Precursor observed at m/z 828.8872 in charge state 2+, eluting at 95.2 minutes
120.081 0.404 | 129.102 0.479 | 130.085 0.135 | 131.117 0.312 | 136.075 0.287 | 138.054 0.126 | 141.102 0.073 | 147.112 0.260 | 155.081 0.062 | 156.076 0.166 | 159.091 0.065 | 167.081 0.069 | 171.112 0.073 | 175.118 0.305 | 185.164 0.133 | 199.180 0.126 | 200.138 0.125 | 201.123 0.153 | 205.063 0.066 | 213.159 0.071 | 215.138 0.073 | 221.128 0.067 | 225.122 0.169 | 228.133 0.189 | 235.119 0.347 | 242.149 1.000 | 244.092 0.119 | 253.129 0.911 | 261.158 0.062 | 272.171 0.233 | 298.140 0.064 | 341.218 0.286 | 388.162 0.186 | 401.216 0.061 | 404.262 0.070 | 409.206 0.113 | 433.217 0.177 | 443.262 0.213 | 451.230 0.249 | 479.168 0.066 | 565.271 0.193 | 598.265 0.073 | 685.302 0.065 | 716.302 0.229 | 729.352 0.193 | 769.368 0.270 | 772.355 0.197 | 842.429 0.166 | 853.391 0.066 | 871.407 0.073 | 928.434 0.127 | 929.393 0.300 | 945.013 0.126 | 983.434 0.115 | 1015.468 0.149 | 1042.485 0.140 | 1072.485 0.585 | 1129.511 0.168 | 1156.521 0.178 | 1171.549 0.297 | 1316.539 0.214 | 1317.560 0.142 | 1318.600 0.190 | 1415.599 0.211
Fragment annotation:
120.081	imm(F)
156.076	y1
200.138	internal QV-CO
225.122	b2-NH3
228.133	internal QV
235.119	y2-H2O
242.149	b2
253.129	y2
341.218	b3
388.162	internal QVC(cam)
433.217	y4-H2O
451.230	y4
479.168	internal C(cam)GFN
565.271	y5
598.265	b5-NH3
769.368	y7
929.393	y8
1042.485	y9
1156.521	y10
1316.539	y11
Candidate: LQVC(cam)NLC(cam)GFNPTPH (99%)
Modified residues: carbamidomethylation on C4 and carbamidomethylation on C7; Molecular formula: C71H109N21O21S2; Calculated monoisotopic mass: 1655.7548 Da; Mass error: +3.0 ppm; Matched intensity: 45%; Bond coverage: 10 of 13; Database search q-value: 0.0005; From protein: Protein bassoon (Bsn, O88737); Position in protein: 489-502; Species: Mus musculus; Termini: one end was not made by the enzyme

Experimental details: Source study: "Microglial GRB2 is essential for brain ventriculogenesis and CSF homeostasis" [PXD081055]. Species: Mus musculus. Experimental condition: material: whole brain; genotype: wild type (Grb2 fl/fl control). Proteins were cut into peptides with trypsin. Instrument and fragmentation method: Q Exactive Plus, HCD.